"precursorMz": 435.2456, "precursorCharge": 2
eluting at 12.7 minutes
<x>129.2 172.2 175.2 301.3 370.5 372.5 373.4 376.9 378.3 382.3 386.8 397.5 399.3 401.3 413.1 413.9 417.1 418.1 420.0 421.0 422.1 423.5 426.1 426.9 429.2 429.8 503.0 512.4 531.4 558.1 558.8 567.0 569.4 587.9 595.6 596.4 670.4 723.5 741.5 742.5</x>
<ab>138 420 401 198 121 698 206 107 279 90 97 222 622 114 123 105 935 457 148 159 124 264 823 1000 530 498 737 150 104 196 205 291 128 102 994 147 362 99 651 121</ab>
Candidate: unidentified
Neutral mass: 868.477 Da

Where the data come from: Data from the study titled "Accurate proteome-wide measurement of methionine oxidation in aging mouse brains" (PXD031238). Sample origin: Mus musculus. Recorded for this sample: strain: C57BL/6; material: brain cortex. The digesting enzyme was trypsin. The mass spectrometer used was Orbitrap Fusion Lumos, with CID as the fragmentation method. Fragments were measured at unit resolution, so match them within 0.5 m/z.